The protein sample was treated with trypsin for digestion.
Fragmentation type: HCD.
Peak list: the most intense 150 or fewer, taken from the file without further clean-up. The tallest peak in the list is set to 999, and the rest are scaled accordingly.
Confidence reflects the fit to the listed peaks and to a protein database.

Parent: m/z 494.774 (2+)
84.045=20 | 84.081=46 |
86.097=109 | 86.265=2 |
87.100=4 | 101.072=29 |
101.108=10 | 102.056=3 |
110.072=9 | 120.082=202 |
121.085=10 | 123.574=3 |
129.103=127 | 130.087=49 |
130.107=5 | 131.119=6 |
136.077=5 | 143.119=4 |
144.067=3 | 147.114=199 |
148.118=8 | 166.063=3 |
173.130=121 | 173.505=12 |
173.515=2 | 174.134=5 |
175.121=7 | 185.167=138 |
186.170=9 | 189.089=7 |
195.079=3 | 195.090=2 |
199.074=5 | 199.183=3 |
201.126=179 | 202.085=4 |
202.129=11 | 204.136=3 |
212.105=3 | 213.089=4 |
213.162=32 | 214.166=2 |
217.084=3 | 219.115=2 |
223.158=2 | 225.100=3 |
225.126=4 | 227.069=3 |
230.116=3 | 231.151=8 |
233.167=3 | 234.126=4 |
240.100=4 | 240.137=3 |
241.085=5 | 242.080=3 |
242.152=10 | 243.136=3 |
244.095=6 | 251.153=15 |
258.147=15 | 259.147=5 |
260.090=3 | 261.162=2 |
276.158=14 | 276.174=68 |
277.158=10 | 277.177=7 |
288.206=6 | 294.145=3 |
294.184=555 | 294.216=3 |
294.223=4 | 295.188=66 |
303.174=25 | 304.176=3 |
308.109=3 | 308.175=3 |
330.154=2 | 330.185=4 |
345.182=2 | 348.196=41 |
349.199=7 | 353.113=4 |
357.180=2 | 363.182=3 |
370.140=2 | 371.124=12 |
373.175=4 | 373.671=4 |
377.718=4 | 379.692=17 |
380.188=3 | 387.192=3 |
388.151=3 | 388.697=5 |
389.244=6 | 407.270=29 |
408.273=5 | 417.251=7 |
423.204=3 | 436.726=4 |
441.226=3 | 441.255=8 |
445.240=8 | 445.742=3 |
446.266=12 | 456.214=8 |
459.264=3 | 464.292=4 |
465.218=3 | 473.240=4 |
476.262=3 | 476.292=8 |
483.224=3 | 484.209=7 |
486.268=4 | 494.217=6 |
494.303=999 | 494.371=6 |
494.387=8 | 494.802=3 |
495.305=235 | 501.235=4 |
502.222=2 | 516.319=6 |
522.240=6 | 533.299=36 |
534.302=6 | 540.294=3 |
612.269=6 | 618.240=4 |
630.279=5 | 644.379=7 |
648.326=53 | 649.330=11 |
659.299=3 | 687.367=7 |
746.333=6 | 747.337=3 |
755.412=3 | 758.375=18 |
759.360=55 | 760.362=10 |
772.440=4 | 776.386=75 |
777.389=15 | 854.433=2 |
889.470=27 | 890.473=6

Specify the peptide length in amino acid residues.
The peptide has 9 residues.

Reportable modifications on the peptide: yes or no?
Nope.

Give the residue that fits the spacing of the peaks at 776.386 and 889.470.
The spacing comes out at 113.084. That corresponds to leucine or isoleucine (L/I), residue mass 113.084.

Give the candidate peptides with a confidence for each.
VLQDSGLEK
How sure: very high

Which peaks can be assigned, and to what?
y1+ = 147.11 | y2+ = 276.16 | y3+ = 389.24 | y4+ = 446.27 | y5+ = 533.30 | y6+ = 648.33 | y7+ = 776.39 | y7++ = 388.70 | y8+ = 889.47 | y8++ = 445.24 | b2+ = 213.16 | y1-H2O+ = 129.10 | y1-NH3+ = 130.09 | y2-H2O+ = 258.15 | y7-H2O+ = 758.38 | y7-NH3+ = 759.36 | y7-H2O++ = 379.69 | y7-NH3++ = 380.19 | y8-NH3++ = 436.73 | a2+ = 185.17 | internal-DSG-H2O = 242.08 | internal-DSG = 260.09 | internal-LQD = 357.18 | internal-DSGL = 373.18 | internal-SGLE = 387.19 | internal-QDSG = 388.15 | imm E-H2O = 84.05 | imm K-NH3 = 84.08 | imm L/I = 86.10 | imm Q = 101.07 | imm K = 101.11 | imm E = 102.06 | imm L/I M+1 = 87.10 | y1-H2O+ M+1 = 130.11 | y1+ M+1 = 148.12 | a2+ M+1 = 186.17 | b2+ M+1 = 214.17 | y8++ M+1 = 445.74 | y5+ M+1 = 534.30 | y6+ M+1 = 649.33 | y7-NH3+ M+1 = 760.36 | y7+ M+1 = 777.39 | y8+ M+1 = 890.47

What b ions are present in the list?
b2.

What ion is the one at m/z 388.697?
The identity of the m/z 388.697 peak is y7++: the last 7 residues (QDSGLEK), charge 2+.

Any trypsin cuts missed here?
There are none.